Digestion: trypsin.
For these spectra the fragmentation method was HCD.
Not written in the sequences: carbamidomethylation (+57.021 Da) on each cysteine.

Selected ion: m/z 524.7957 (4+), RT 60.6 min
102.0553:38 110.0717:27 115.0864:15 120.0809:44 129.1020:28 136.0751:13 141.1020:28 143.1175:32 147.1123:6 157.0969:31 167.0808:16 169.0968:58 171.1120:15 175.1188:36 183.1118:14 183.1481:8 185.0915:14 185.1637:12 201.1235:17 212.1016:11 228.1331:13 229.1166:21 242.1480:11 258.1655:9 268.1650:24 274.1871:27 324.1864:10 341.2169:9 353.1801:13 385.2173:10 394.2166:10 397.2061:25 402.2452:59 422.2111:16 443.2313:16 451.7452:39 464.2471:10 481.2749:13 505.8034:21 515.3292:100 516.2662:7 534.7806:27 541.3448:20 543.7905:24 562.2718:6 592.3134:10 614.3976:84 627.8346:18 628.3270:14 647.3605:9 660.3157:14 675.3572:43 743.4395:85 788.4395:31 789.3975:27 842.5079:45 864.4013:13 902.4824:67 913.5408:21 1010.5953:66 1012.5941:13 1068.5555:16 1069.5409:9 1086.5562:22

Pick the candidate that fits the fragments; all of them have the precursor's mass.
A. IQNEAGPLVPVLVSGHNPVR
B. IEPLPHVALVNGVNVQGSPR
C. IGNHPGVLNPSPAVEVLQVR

Option C: IGNHPGVLNPSPAVEVLQVR.

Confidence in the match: confident
Ion assignments: 175.1188 (y1) | 274.1871 (y2) | 402.2452 (y3) | 515.3292 (y4) | 258.1655 (y4^2+) | 614.3976 (y5) | 743.4395 (y6) | 842.5079 (y7) | 913.5408 (y8) | 1010.5953 (y9) | 505.8034 (y9^2+) | 171.1120 (b2) | 422.2111 (b4) | 675.3572 (b7) | 788.4395 (b8) | 902.4824 (b9) | 451.7452 (b9^2+) | 543.7905 (b11^2+) | 592.3134 (b12^2+) | 627.8346 (b13^2+) | 385.2173 (y3-17) | 443.2313 (b9-17^2+) | 1068.5555 (b11-18) | 1069.5409 (b11-17) | 534.7806 (b11-18^2+) | 143.1175 (a2) | 394.2166 (a4) | 647.3605 (a7) | 129.1020 (int(GV-28)) | 141.1020 (int(PA-28)) | 157.0969 (int(GV)) | 167.0808 (int(PS-18)) | 169.0968 (int(PA)) | 185.0915 (int(PS)) | 201.1235 (int(VE-28)) | 212.1016 (int(NP)) | 228.1331 (int(LN)) | 229.1166 (int(VE)) | 242.1480 (int(LQ)) | 268.1650 (int(PAV)) | 341.2169 (int(VLQ)) | 353.1801 (int(PSPA)) | 397.2061 (int(PAVE)) | 481.2749 (int(PGVLN)) | 102.0553 (imm E) | 110.0717 (imm H)